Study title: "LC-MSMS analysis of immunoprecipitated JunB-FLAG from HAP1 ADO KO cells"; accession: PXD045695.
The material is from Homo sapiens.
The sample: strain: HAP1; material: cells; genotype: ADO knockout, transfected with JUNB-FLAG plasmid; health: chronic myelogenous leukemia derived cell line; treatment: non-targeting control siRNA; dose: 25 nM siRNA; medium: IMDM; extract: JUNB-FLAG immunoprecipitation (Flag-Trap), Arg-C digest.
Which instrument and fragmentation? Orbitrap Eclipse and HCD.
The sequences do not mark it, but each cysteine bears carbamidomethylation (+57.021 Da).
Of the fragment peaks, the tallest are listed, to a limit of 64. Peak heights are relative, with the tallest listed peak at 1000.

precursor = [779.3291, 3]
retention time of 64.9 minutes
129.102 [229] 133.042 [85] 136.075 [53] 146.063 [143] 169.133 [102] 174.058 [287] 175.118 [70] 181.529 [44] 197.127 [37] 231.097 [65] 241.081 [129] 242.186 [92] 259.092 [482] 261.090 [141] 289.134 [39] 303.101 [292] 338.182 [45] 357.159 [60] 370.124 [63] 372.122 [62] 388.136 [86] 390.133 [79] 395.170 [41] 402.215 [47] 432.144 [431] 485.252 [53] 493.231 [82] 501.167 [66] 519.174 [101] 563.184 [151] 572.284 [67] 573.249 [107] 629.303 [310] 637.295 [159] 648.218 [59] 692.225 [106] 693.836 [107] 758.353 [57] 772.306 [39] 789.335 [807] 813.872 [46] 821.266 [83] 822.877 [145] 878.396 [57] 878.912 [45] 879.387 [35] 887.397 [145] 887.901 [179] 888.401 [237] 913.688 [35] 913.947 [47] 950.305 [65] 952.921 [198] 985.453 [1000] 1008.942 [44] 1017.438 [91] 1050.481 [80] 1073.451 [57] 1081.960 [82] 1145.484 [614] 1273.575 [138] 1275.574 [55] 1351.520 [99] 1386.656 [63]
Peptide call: [Acetyl]-MEEMEEELKCPVCGSFYR, 99%
PTMs: acetylation on the N-terminus
Theoretical neutral mass: 2334.9629 Da
Precursor mass error: +1.1 ppm
Share of listed intensity explained: 92%
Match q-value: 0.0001
Protein: E3 ubiquitin-protein ligase TRIM9 (TRIM9, Q9C026)
Position in protein: 1-18
Protein's organism: Homo sapiens
Observed mass: 2334.965 Da
Fragment annotation: 985.453 [y8]; 789.335 [y6]; 1145.484 [y9]; 259.092 [int. EE]; 432.144 [b3]; 629.303 [y5]; 303.101 [b2]; 174.058 [b1]; 888.401 [y7]; 952.921 [y15++]; 887.901 [y14++ 13C]; 637.295 [y10++]; 563.184 [b4]; 887.397 [y14++]; 822.877 [y13++]; 146.063 [a1]; 261.090 [int. EM]; 1273.575 [y10]; 241.081 [int. EE-H2O]; 573.249 [y9++]; 693.836 [y11++]; 692.225 [b5]; 169.133 [int. PV-CO]; 519.174 [int. EEME]; 1351.520 [b10]; 242.186 [int. LK]; 1017.438 [y16++]; 388.136 [int. EEE]; 133.042 [imm. C(cam)]; 821.266 [b6]; 1081.960 [y17++]; 493.231 [y8++]; 390.133 [int. EEM]; 175.118 [y1]; 572.284 [y4]; 231.097 [int. EE-CO]; 950.305 [b7]; 370.124 [int. EEE-H2O]; 1386.656 [y11]; 372.122 [int. EEM-H2O]; 357.159 [int. CPV]; 1073.451 [y17-NH3++]; 758.353 [y12++]; 878.396 [y14-H2O++]; 136.075 [imm. Y]; 485.252 [y3]; 402.215 [int. LKC]; 813.872 [y13-H2O++]; 338.182 [y2]; 395.170 [y6++]; 772.306 [y6-NH3]; 289.134 [int. KC]; 197.127 [int. PV]